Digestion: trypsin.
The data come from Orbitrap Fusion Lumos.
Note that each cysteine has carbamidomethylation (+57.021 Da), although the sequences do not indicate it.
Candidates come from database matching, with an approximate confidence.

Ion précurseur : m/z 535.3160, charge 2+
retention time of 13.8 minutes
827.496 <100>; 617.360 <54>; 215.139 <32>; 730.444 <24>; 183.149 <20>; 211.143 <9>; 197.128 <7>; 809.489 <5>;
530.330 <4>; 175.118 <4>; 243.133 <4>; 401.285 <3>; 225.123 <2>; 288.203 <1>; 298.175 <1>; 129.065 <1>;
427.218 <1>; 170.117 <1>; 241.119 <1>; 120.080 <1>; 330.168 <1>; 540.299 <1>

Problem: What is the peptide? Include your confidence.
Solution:
  EIPLSEILR | confident, 99%

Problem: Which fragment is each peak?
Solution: 175.118 is y1; 183.149 is internal IP-CO; 211.143 is internal IP; 215.139 is a2; 225.123 is b2-H2O; 243.133 is b2; 288.203 is y2; 298.175 is internal PLS; 401.285 is y3; 427.218 is internal PLSE; 530.330 is y4; 540.299 is b5; 617.360 is y5; 730.444 is y6; 809.489 is y7-H2O; 827.496 is y7